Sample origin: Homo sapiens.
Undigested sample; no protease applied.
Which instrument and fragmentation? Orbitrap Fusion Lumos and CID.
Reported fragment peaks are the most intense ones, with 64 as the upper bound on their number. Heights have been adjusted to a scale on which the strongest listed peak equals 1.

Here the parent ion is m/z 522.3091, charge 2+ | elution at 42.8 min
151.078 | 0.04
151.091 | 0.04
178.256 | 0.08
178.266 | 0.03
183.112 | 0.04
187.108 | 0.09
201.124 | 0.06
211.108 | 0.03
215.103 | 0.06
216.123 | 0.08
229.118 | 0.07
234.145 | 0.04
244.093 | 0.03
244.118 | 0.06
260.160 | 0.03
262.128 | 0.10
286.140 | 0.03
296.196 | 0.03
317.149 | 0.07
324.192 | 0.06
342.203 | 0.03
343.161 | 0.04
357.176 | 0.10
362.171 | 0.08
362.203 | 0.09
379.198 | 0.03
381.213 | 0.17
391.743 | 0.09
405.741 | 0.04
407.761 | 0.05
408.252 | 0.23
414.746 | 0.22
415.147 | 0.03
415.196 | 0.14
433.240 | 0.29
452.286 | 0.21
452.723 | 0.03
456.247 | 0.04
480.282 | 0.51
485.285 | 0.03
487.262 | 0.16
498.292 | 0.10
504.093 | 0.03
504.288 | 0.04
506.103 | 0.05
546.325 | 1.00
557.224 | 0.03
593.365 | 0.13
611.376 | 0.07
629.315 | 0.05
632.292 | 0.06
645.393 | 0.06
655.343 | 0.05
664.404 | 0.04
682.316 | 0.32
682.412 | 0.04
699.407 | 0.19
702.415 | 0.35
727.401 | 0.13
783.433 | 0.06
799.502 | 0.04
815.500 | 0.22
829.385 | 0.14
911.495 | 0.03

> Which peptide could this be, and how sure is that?
1) EVIGVLAQSK: 99%

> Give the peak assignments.
546.325 (y5), 480.282 (b5-H2O), 702.415 (y7), 433.240 (y4), 408.252 (y8²⁺), 815.500 (y8), 381.213 (b4-H2O), 593.365 (b6-H2O), 498.292 (b5), 362.203 (y3), 611.376 (b6), 229.118 (b2), 324.192 (b3-H2O), 645.393 (y6), 201.124 (a2), 664.404 (b7-H2O), 234.145 (y2), 682.412 (b7), 211.108 (b2-H2O), 342.203 (b3)